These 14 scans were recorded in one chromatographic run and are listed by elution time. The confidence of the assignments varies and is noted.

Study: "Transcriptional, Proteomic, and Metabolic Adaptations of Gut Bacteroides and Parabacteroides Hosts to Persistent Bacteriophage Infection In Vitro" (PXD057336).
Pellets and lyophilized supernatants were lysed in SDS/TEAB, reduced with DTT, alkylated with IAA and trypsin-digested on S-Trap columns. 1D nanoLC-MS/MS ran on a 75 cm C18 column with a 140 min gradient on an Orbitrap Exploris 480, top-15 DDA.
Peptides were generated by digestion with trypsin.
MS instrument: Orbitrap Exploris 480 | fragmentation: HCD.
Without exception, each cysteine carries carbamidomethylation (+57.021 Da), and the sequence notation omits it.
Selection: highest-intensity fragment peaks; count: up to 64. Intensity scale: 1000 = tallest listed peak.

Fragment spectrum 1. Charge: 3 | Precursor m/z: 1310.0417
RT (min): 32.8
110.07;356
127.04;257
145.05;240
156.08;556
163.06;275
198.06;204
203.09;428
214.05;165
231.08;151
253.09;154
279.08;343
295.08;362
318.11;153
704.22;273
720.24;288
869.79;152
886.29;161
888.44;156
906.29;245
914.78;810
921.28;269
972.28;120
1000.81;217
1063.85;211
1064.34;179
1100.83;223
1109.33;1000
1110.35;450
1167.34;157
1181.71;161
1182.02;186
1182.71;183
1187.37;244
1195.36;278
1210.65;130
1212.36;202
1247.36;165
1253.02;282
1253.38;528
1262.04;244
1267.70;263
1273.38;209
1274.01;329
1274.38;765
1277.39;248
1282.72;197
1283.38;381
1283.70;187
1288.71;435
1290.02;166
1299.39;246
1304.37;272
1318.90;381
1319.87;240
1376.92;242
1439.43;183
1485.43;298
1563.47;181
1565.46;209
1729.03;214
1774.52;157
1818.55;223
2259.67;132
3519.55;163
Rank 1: M(+15.99)M(+15.99)SGGGCSCGCDSCGDGCGDGCGDHDHEGCGCGCNH 90%
Modified residues: oxidation on M1 and oxidation on M2 | Elemental formula: C135H202N52O64S11 | Calculated mass: 3927.1078 Da | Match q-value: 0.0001
Peak identities: [(1109.33, "y20++"), (914.78, "y16++"), (156.08, "y1+"), (1288.71, "prec-CH4SO+++"), (1318.90, "y24++"), (295.08, "b2+"), (110.07, "Imm-H"), (720.24, "y12++"), (1195.36, "y22++"), (704.22, "y6+"), (1304.37, "prec-NH3+++"), (921.28, "y8+"), (906.29, "y16-NH3++"), (1187.37, "y10+"), (1100.83, "y20-NH3++"), (1000.81, "y18++"), (886.29, "y15++"), (253.09, "y2-NH3+"), (318.11, "b3-CH4SO+"), (231.08, "b2-CH4SO+")]

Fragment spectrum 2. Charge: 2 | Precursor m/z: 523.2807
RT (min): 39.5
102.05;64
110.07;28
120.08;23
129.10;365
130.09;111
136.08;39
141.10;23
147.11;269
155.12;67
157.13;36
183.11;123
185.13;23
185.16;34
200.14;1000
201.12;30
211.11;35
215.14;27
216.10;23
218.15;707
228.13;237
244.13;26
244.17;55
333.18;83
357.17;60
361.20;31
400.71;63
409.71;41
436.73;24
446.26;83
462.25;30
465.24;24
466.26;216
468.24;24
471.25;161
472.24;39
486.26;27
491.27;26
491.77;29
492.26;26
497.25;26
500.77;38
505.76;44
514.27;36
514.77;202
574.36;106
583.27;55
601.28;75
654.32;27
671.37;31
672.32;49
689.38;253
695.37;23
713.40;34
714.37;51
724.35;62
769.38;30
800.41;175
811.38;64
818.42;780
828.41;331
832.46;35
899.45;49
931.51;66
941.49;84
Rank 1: NLEDKLDAK 99%
Modified residues: none | Elemental formula: C44H76N12O17 | Calculated mass: 1044.5451 Da | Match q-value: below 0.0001
Peak identities: [(200.14, "a2+"), (818.42, "y7+"), (218.15, "y2+"), (129.10, "y1-H2O+"), (828.41, "b7+"), (147.11, "y1+"), (689.38, "y6+"), (228.13, "b2+"), (466.26, "y8++"), (514.77, "prec-NH3++"), (800.41, "y7-H2O+"), (130.09, "y1-NH3+"), (574.36, "y5+"), (333.18, "y3+"), (446.26, "y4+"), (931.51, "y8+"), (102.05, "Imm-E"), (811.38, "b7-NH3+"), (400.71, "y7-H2O++"), (583.27, "b5-NH3+"), (899.45, "b8+"), (409.71, "y7++"), (472.24, "int. DKLD"), (514.27, "prec-H2O++"), (211.11, "b2-NH3+"), (671.37, "y6-H2O+"), (201.12, "y2-NH3+"), (486.26, "int. LEDK"), (244.13, "int. DK"), (695.37, "b6-H2O+")]

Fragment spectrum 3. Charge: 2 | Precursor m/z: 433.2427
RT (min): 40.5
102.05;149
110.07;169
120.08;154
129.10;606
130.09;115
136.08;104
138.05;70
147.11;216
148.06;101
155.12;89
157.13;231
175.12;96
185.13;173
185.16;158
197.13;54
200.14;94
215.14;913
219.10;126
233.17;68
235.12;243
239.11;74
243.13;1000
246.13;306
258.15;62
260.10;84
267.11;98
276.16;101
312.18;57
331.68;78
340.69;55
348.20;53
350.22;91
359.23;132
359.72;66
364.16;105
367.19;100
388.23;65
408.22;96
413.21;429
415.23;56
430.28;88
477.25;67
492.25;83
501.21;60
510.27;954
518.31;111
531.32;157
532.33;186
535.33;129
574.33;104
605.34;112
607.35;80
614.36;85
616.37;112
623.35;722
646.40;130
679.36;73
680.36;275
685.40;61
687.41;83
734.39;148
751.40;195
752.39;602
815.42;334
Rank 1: LEIPHEK 50%; LELPHEK 50%
Peak identities, taking the likeliest candidate: [(243.13, "b2+"), (510.27, "y4+"), (215.14, "a2+"), (623.35, "y5+"), (129.10, "y1-H2O+"), (752.39, "y6+"), (413.21, "y3+"), (235.12, "int. PH"), (147.11, "y1+"), (110.07, "Imm-H"), (102.05, "Imm-E"), (734.39, "y6-H2O+"), (130.09, "y1-NH3+"), (605.34, "y5-H2O+"), (364.16, "int. PHE"), (276.16, "y2+"), (267.11, "int. HE"), (492.25, "y4-H2O+"), (239.11, "int. HE-CO"), (477.25, "int. EIPH"), (258.15, "y2-H2O+"), (312.18, "y5++"), (348.20, "int. IPH")]

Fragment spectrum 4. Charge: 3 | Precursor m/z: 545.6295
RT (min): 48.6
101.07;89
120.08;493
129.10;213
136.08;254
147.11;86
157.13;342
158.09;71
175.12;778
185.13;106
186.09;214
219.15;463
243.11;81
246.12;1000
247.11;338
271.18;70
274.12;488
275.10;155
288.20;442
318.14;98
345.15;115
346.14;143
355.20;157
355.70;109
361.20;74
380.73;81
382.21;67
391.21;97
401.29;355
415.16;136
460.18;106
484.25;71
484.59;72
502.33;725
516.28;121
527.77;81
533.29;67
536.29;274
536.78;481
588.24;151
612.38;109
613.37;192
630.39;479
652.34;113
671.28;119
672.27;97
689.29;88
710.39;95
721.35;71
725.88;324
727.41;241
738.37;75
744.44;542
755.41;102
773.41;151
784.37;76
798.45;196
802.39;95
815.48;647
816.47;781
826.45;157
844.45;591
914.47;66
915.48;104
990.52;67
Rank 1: AIFGDKAGDVKDASLK 90%
Modified residues: none | Elemental formula: C72H119N19O24 | Calculated mass: 1633.8675 Da | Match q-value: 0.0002
Peak identities: [(120.08, "Imm-F"), (157.13, "a2+"), (725.88, "y14++"), (129.10, "y1-H2O+"), (773.41, "y15-H2O++"), (652.34, "y13++"), (185.13, "b2+"), (915.48, "y9-NH3+"), (147.11, "y1+"), (380.73, "y7++"), (484.59, "y14+++ isotope"), (484.25, "y14+++"), (533.29, "y5+")]

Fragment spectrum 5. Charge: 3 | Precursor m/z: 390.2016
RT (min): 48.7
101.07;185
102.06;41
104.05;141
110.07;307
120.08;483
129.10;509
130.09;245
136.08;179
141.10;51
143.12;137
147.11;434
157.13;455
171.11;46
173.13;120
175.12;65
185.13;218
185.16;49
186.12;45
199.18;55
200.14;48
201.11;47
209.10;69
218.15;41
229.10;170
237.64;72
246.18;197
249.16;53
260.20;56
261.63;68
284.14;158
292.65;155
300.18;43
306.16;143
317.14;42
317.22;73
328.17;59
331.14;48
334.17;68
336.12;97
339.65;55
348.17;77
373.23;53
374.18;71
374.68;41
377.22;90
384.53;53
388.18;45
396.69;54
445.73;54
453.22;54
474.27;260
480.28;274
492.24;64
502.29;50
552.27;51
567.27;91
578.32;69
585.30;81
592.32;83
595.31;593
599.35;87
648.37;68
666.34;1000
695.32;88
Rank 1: QM(+15.99)YKQLWR 25%; PFEMGKTMVK with an M+1 precursor 10%
Peak identities, taking the likeliest candidate: [(474.27, "y3+"), (101.07, "a1+"), (136.08, "Imm-Y"), (284.14, "b4++"), (104.05, "Imm-M"), (567.27, "b4+"), (695.32, "b5+"), (585.30, "y4-NH3+"), (348.17, "b5++"), (237.64, "y3++"), (175.12, "y1+"), (339.65, "b5-NH3++"), (384.53, "prec-NH3+++")]

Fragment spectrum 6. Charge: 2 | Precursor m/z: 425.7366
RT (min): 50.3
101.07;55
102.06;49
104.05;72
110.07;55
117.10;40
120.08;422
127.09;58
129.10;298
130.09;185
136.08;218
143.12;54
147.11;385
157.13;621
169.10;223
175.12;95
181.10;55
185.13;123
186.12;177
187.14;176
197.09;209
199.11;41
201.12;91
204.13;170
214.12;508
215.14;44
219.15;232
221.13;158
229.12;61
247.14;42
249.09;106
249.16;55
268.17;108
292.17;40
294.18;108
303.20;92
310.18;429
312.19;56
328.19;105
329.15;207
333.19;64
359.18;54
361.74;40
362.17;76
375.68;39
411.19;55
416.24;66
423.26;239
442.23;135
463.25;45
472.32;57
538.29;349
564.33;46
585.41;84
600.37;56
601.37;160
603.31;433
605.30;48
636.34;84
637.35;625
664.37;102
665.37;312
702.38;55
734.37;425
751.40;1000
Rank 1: VNVDLYK 99%
Modified residues: none | Elemental formula: C39H63N9O12 | Calculated mass: 849.4596 Da | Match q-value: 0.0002
Peak identities: [(751.40, "y6+"), (637.35, "y5+"), (214.12, "b2+"), (310.18, "y2+"), (734.37, "y6-NH3+"), (147.11, "y1+"), (538.29, "y4+"), (129.10, "y1-H2O+"), (423.26, "y3+"), (136.08, "Imm-Y"), (197.09, "b2-NH3+"), (329.15, "int. NVD"), (130.09, "y1-NH3+"), (186.12, "a2+"), (442.23, "int. NVDL"), (328.19, "int. VDL"), (201.12, "int. DL-CO"), (229.12, "int. DL"), (411.19, "b4-NH3+"), (292.17, "y2-H2O+")]

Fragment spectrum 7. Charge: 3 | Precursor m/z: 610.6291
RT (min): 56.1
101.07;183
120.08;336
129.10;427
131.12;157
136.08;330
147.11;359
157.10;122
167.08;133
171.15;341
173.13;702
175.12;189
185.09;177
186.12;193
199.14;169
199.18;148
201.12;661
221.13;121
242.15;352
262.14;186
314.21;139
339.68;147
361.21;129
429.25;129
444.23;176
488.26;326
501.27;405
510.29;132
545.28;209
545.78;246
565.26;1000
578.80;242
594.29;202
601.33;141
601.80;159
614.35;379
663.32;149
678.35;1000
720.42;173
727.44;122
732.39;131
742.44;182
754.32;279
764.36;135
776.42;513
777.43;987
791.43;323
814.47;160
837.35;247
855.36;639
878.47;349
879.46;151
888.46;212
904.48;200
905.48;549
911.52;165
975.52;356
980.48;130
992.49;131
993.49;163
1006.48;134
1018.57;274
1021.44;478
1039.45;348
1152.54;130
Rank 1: VVEHECTPSILGM(+15.99)VDK 99%
Modified residues: oxidation on M13 | Elemental formula: C77H128N20O27S2 | Calculated mass: 1828.8699 Da | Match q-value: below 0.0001
Peak identities: [(565.26, "y5+"), (678.35, "y6+"), (855.36, "b7+"), (1021.44, "b9-H2O+"), (129.10, "y1-H2O+"), (501.27, "y5-CH4SO+"), (614.35, "y6-CH4SO+"), (147.11, "y1+"), (975.52, "y9+"), (878.47, "y8+"), (1039.45, "b9+"), (171.15, "a2+"), (488.26, "y9++"), (791.43, "y7+"), (754.32, "b6+"), (837.35, "b7-H2O+"), (594.29, "b5+"), (262.14, "y2+"), (199.14, "b2+"), (911.52, "y9-CH4SO+"), (814.47, "y8-CH4SO+"), (339.68, "y6++"), (314.21, "int. SIL"), (1152.54, "b10+"), (361.21, "y3+")]

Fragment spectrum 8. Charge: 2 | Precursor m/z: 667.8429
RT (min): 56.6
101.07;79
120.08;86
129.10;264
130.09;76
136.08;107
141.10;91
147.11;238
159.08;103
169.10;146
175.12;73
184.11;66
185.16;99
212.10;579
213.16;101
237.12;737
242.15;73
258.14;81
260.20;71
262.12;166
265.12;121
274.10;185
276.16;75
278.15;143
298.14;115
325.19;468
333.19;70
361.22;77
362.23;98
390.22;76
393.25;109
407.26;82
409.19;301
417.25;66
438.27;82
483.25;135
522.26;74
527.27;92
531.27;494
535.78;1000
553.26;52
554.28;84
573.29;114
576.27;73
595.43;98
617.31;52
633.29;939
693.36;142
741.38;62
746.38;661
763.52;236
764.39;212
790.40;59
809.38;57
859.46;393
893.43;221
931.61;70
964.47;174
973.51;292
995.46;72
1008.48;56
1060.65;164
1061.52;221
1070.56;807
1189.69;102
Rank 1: TYPNLIGNESAR 90%
Modified residues: none | Elemental formula: C57H91N17O20 | Calculated mass: 1333.6626 Da | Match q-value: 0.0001
Peak identities: [(535.78, "y10++"), (633.29, "y6+"), (1070.56, "y10+"), (237.12, "a2+"), (746.38, "y7+"), (212.10, "int. PN"), (325.19, "int. PNL"), (859.46, "y8+"), (973.51, "y9+"), (265.12, "b2+"), (136.08, "Imm-Y"), (527.27, "y10-NH3++"), (438.27, "int. PNLI"), (175.12, "y1+"), (576.27, "y5+"), (333.19, "y3+"), (184.11, "int. PN-CO"), (617.31, "y11++")]
Another precursor seems to contribute: TGDPAEAFEAAQK (2+), giving y1+ 147.11, b2+ 159.08, b3+ 274.10, y4+ 417.25, y6+ 693.36, y7+ 764.39, y8+ 893.43, y9+ 964.47, y10+ 1061.52

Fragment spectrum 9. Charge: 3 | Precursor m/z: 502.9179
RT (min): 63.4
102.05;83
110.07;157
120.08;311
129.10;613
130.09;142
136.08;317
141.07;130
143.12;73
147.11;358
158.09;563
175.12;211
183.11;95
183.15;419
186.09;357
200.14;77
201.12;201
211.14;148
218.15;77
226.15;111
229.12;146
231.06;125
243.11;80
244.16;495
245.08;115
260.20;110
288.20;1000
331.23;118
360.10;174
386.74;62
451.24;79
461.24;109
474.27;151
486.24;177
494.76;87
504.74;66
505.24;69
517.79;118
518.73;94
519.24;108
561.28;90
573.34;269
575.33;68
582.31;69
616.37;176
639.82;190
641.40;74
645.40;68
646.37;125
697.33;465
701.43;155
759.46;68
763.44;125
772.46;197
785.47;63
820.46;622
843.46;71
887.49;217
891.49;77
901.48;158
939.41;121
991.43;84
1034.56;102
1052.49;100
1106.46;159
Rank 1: IDDEFDAKVADLR 99%
Modified residues: none | Elemental formula: C65H103N17O24 | Calculated mass: 1505.7362 Da | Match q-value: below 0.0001
Peak identities: [(288.20, "y2+"), (158.09, "y1-NH3+"), (697.33, "y12++"), (120.08, "Imm-F"), (573.34, "y5+"), (887.49, "y8+"), (175.12, "y1+"), (201.12, "a2+"), (772.46, "y7+"), (639.82, "y11++"), (360.10, "int. DDE"), (701.43, "y6+"), (474.27, "y4+"), (229.12, "b2+"), (517.79, "y9++"), (1034.56, "y9+"), (102.05, "Imm-E"), (582.31, "y10++"), (386.74, "y7++")]
Another precursor seems to contribute: NAGFDGIALK (2+), giving y1+ 147.11, b2+ 186.09, b3+ 243.11, y2+ 260.20, y3+ 331.23, y6+ 616.37, y7+ 763.44, y8+ 820.46, y9+ 891.49

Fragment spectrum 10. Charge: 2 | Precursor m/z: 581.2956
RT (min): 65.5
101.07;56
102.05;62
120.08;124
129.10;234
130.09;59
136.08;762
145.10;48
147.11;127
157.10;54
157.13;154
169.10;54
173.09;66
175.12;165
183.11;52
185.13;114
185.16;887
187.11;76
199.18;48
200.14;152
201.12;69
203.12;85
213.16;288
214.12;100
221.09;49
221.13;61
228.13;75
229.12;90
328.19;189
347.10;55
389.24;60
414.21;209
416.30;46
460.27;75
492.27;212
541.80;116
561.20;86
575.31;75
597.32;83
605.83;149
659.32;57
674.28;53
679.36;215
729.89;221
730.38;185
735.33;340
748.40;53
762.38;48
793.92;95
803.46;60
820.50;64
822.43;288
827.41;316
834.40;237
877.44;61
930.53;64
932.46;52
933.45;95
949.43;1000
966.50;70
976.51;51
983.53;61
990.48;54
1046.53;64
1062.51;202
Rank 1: VLDVCDALEK 99%
Modified residues: only the fixed ones | Elemental formula: C49H84N12O18S | Calculated mass: 1160.5747 Da | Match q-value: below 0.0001
Peak identities: [(949.43, "y8+"), (185.16, "a2+"), (735.33, "y6+"), (213.16, "b2+"), (834.40, "y7+"), (129.10, "y1-H2O+"), (1062.51, "y9+"), (328.19, "b3+"), (147.11, "y1+"), (575.31, "y5+"), (460.27, "y4+"), (102.05, "Imm-E"), (389.24, "y3+"), (130.09, "y1-NH3+"), (347.10, "int. CDA")]

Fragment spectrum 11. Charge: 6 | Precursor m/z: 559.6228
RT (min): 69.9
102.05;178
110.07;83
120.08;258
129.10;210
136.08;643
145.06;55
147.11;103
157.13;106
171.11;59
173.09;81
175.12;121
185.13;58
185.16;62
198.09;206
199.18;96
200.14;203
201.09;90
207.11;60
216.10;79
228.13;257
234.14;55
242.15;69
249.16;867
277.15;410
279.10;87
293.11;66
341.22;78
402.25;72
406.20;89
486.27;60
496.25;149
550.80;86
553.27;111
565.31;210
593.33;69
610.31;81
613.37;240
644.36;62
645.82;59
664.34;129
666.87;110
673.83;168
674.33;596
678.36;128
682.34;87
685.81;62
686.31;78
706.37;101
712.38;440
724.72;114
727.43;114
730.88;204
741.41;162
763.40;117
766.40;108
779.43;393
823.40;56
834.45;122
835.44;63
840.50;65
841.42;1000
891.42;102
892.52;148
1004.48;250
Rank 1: EEVRPAVAEEAPAKEGDEIFTIHKPEFVSK 90%
Modified residues: none | Elemental formula: C150H234N38O49 | Calculated mass: 3351.6987 Da | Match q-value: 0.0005
Peak identities: [(674.33, "b19+++"), (120.08, "Imm-F"), (129.10, "y1-H2O+"), (730.88, "b14-NH3++"), (102.05, "a1+"), (496.25, "b4-H2O+"), (664.34, "b6-H2O+"), (834.45, "b8-H2O+"), (724.72, "y19+++"), (666.87, "y11++"), (147.11, "y1+"), (706.37, "y6+"), (110.07, "Imm-H"), (242.15, "int. AVA"), (593.33, "y10++"), (486.27, "y8++"), (823.40, "b16-H2O++"), (234.14, "y2+")]

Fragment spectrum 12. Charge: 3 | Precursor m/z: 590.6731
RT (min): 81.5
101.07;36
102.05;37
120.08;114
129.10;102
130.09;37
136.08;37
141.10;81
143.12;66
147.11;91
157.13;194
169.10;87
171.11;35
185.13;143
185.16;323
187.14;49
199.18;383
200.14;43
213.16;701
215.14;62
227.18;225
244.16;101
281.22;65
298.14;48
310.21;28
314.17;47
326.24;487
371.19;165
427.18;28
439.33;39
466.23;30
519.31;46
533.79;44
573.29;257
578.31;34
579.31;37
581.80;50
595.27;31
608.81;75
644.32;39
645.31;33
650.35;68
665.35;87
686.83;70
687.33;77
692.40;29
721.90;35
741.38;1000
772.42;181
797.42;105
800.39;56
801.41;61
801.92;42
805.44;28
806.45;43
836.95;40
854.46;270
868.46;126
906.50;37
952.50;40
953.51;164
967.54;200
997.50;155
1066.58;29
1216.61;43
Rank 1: IITLLGEDAEREGLLK 90%
Modified residues: none | Elemental formula: C78H136N20O26 | Calculated mass: 1768.9935 Da | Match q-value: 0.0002
Peak identities: [(199.18, "a2+"), (227.18, "b2+"), (772.42, "y14++"), (129.10, "y1-H2O+"), (147.11, "y1+"), (665.35, "y12++"), (608.81, "y11++"), (187.14, "y3++"), (1216.61, "y11+"), (130.09, "y1-NH3+"), (102.05, "Imm-E"), (721.90, "y13++"), (310.21, "b3-H2O+")]
Another precursor seems to contribute: VLILPAPAEEK (2+), giving b2+ 213.16, b3+ 326.24, b4+ 439.33, y5+ 573.29, y6+ 644.32, y7+ 741.38, y8+ 854.46, y9+ 967.54

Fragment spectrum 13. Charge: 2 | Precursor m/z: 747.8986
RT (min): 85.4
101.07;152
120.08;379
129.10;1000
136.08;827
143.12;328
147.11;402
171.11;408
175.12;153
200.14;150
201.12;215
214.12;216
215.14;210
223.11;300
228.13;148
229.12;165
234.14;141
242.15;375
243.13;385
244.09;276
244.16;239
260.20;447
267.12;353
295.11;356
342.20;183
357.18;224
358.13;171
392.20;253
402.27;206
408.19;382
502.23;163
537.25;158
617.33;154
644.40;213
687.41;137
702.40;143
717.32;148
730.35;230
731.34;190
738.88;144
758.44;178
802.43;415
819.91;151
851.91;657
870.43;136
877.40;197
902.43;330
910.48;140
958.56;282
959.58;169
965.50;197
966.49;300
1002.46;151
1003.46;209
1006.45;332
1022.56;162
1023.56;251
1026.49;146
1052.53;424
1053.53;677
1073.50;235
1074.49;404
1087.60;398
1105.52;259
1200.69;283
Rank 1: M(+15.99)FLESINPSLISK 99%
Modified residues: oxidation on M1 | Elemental formula: C67H111N15O21S | Calculated mass: 1493.7800 Da | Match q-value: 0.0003
Peak identities: [(129.10, "y1-H2O+"), (147.11, "y1+"), (1087.60, "y10+"), (408.19, "b3+"), (120.08, "Imm-F"), (295.11, "b2+"), (267.12, "a2+"), (1200.69, "y11+"), (958.56, "y9+"), (644.40, "y6+"), (758.44, "y7+"), (537.25, "b4+"), (234.14, "y2+")]
Another precursor seems to contribute: MKAEEQVADAISYDDAVAALK (3+), giving y2+ 260.20, y4+ 402.27, y7+ 687.41, b6+ 717.32, y8+ 802.43, y9+ 965.50, b9+ 1002.46, y10+ 1052.53, b10+ 1073.50

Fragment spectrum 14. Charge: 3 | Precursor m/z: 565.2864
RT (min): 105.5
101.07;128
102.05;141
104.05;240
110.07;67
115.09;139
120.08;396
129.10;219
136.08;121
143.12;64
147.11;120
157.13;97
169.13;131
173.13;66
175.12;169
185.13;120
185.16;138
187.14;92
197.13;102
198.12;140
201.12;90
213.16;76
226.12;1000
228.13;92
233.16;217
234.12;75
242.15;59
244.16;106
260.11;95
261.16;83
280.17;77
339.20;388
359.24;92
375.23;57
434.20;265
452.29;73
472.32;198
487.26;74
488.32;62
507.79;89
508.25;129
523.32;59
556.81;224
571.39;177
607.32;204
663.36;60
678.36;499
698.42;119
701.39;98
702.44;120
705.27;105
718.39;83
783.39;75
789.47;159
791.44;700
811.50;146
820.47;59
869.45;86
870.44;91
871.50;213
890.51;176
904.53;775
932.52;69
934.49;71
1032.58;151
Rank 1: MQMAQDVTSMVLALR 90%
Modified residues: none | Elemental formula: C70H124N20O22S3 | Calculated mass: 1692.8361 Da | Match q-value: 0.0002
Peak identities: [(104.05, "Imm-M"), (472.32, "y4+"), (571.39, "y5+"), (890.51, "y8+"), (175.12, "y1+"), (789.47, "y7+"), (101.07, "Imm-Q"), (702.44, "y6+"), (705.27, "b6+"), (260.11, "b2+"), (359.24, "y3+")]